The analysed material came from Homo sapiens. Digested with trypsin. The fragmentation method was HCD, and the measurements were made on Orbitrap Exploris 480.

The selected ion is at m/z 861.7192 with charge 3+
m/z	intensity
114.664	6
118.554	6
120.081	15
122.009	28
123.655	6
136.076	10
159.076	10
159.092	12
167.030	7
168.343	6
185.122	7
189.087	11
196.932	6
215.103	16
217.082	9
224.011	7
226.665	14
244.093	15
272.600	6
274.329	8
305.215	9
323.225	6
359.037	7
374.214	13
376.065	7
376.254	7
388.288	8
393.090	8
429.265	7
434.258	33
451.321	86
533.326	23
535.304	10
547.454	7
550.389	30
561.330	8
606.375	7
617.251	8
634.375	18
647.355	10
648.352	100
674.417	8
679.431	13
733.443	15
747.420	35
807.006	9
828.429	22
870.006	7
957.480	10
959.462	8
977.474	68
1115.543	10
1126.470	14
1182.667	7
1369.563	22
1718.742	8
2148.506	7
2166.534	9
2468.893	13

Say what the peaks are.
159.08 int. AS, 189.09 int. SE-CO, 215.10 int. VD, 217.08 int. SE, 244.09 int. QD, 305.22 whole tag, 393.09 int. DC(mmts)Q, 434.26 b1, 451.32 y1, 533.33 b2, 550.39 y2, 648.35 b3, 679.43 y3, 747.42 b4, 828.43 y4, 957.48 y5, 959.46 b6-H2O, 977.47 b6, 1115.54 y7, 1126.47 b7, 1369.56 b9

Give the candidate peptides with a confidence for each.
(tmtpro)-EVDVDDC(mmts)QDVASEC(mmts)EVK(tmtpro) (high, 99%)

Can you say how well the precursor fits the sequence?
Calculation gives m/z 861.7241, hence an error of -5.7 ppm.

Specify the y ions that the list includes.
y1, y2, y3, y4, y5 and y7.